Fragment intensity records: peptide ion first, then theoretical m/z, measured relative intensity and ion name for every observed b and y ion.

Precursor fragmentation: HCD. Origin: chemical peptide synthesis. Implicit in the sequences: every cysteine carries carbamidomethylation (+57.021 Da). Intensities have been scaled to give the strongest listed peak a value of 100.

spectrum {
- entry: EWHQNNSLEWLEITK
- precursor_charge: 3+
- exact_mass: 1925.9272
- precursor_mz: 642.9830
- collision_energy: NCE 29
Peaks
147.113 24 <y1>
248.160 22 <y2>
316.129 2 <b2>
361.245 22 <y3>
395.229 8 <y6 2+>
448.686 16 <b7 2+>
453.188 4 <b3>
490.287 43 <y4>
581.247 4 <b4>
603.371 47 <y5>
789.451 85 <y6>
809.333 12 <b6>
896.365 31 <b7>
918.493 100 <y7>
1009.449 4 <b8>
1031.577 19 <y8>
1118.609 4 <y9>
1138.491 19 <b9>
}

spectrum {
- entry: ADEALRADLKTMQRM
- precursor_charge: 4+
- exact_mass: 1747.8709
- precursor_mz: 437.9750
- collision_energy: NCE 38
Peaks
150.058 7 <y1>
187.071 11 <b2>
306.159 3 <y2>
316.114 6 <b3>
397.704 8 <y6 2+>
434.218 30 <y3>
439.227 3 <b12 3+>
454.246 4 <y7 2+>
565.258 41 <y4>
656.336 44 <b6>
666.306 100 <y5>
681.871 3 <y11 2+>
717.389 14 <y12 2+>
794.401 11 <y6>
907.485 4 <y7>
}

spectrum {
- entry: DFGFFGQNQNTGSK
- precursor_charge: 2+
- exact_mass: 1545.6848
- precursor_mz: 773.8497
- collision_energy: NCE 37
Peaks
147.113 8 <y1>
234.145 9 <y2>
263.103 93 <b2>
291.166 19 <y3>
320.124 100 <b3>
392.214 27 <y4>
467.193 9 <b4>
506.257 28 <y5>
614.261 2 <b5>
634.315 10 <y6>
748.358 25 <y7>
876.417 5 <y8>
933.438 41 <y9>
1080.507 22 <y10>
1227.575 2 <y11>
1284.597 3 <y12>
}

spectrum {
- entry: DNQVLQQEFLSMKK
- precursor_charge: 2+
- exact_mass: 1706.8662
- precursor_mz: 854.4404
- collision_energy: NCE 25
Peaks
147.113 13 <y1>
230.077 12 <b2>
275.208 11 <y2>
358.136 73 <b3>
406.248 8 <y3>
457.204 67 <b4>
493.280 31 <y4>
570.288 17 <b5>
606.364 15 <y5>
626.342 7 <y10 2+>
675.876 9 <y11 2+>
698.347 7 <b6>
739.905 17 <y12 2+>
753.433 17 <y6>
796.927 35 <y13 2+>
826.405 6 <b7>
882.475 21 <y7>
955.448 5 <b8>
1010.534 36 <y8>
1102.516 5 <b9>
1138.593 59 <y9>
1215.600 9 <b10>
1251.677 100 <y10>
1350.745 36 <y11>
}

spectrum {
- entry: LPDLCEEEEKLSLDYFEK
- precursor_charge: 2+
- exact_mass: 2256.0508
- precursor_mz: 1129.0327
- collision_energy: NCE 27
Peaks
147.113 14 <y1>
211.144 7 <b2>
276.155 32 <y2>
326.171 32 <b3>
423.224 44 <y3>
439.255 22 <b4>
586.287 100 <y4>
599.286 16 <b5>
701.314 40 <y5>
728.328 22 <b6>
814.398 20 <y6>
836.393 7 <b14 2+>
857.371 16 <b7>
901.430 63 <y7>
909.909 16 <y14 2+>
917.924 8 <b15 2+>
966.451 57 <y15 2+>
986.414 21 <b8>
991.459 12 <b16 2+>
1014.514 41 <y8>
1023.964 43 <y16 2+>
1055.980 23 <b17 2+>
1072.491 83 <y17 2+>
1115.456 27 <b9>
1142.609 27 <y9>
1243.551 31 <b10>
1271.652 26 <y10>
1356.635 31 <b11>
1400.694 18 <y11>
1443.667 19 <b12>
1529.737 19 <y12>
1556.751 5 <b13>
1658.780 17 <y13>
1671.778 32 <b14>
1818.810 19 <y14>
1834.842 11 <b15>
}

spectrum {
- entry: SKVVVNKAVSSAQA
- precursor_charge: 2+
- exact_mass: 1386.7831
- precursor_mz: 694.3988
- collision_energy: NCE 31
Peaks
216.134 100 <b2>
218.114 45 <y2>
289.151 13 <y3>
315.203 68 <b3>
376.183 9 <y4>
414.271 47 <b4>
463.215 9 <y5>
513.340 25 <b5>
585.846 13 <b12 2+>
633.320 6 <y7>
649.875 30 <b13 2+>
755.477 11 <b7>
826.515 13 <b8>
875.458 25 <y9>
925.583 42 <b9>
974.527 34 <y10>
1012.615 21 <b10>
1073.595 43 <y11>
1099.647 9 <b11>
1170.684 32 <b12>
1172.663 30 <y12>
}

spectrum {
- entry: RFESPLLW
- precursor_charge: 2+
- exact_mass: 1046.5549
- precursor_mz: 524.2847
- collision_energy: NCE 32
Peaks
205.097 59 <y1>
309.156 4 <b5 2+>
318.181 20 <y2>
433.219 5 <b3>
520.251 21 <b4>
617.304 2 <b5>
730.388 100 <b6>
843.472 80 <b7>
}

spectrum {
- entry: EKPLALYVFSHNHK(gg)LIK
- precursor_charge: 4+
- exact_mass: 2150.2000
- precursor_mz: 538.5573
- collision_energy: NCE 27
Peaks
147.113 6 <y1>
258.145 4 <b2>
260.197 6 <y2>
408.237 3 <b7 2+>
413.232 3 <y9 3+>
446.254 7 <y10 3+>
500.609 15 <y11 3+>
502.293 8 <y7 2+>
538.303 25 <y12 3+>
539.319 27 <b5>
545.809 20 <y8 2+>
619.344 100 <y9 2+>
632.028 19 <y15 3+>
652.403 20 <b6>
668.878 90 <y10 2+>
750.410 79 <y11 2+>
752.478 3 <y5>
806.952 9 <y12 2+>
815.466 13 <b7>
842.470 9 <y13 2+>
866.521 4 <y6>
}

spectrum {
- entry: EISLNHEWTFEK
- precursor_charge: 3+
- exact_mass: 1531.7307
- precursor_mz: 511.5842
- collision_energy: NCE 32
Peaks
147.113 24 <y1>
243.134 4 <b2>
276.155 14 <y2>
423.224 14 <y3>
488.730 27 <y7 2+>
524.271 16 <y4>
545.751 56 <y8 2+>
602.293 20 <y9 2+>
645.809 100 <y10 2+>
702.351 1 <y11 2+>
710.351 18 <y5>
839.393 23 <y6>
976.452 14 <y7>
1090.495 10 <y8>
}

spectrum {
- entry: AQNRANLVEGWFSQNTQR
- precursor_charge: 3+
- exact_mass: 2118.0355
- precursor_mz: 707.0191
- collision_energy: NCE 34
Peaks
175.119 21 <y1>
200.103 5 <b2>
303.178 7 <y2>
328.167 5 <b6 2+>
367.183 3 <y6 2+>
384.709 9 <b7 2+>
404.225 11 <y3>
434.243 2 <b8 2+>
440.717 3 <y7 2+>
470.247 5 <b4>
518.268 21 <y4>
646.327 20 <y5>
655.327 27 <b6>
693.849 4 <b12 2+>
733.359 100 <y6>
768.411 49 <b7>
867.480 30 <b8>
880.427 75 <y7>
960.477 3 <y16 2+>
996.522 26 <b9>
1024.506 3 <y17 2+>
1053.544 48 <b10>
1066.506 13 <y8>
1123.528 28 <y9>
1239.623 10 <b11>
1252.571 25 <y10>
1351.639 3 <y11>
}

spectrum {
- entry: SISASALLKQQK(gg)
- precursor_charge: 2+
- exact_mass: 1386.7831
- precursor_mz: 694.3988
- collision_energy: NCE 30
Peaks
201.123 70 <b2>
261.156 64 <y1>
288.155 33 <b3>
359.193 11 <b4>
389.214 21 <y2>
436.266 5 <b9 2+>
446.225 9 <b5>
471.790 2 <y7 2+>
515.306 15 <y8 2+>
517.262 34 <b6>
550.825 7 <y9 2+>
594.341 40 <y10 2+>
630.346 11 <b7>
645.368 94 <y4>
650.883 3 <y11 2+>
743.430 4 <b8>
758.452 100 <y5>
871.536 79 <y6>
942.573 56 <y7>
999.583 14 <b10>
1029.605 70 <y8>
1100.642 25 <y9>
1127.642 19 <b11>
1187.674 63 <y10>
}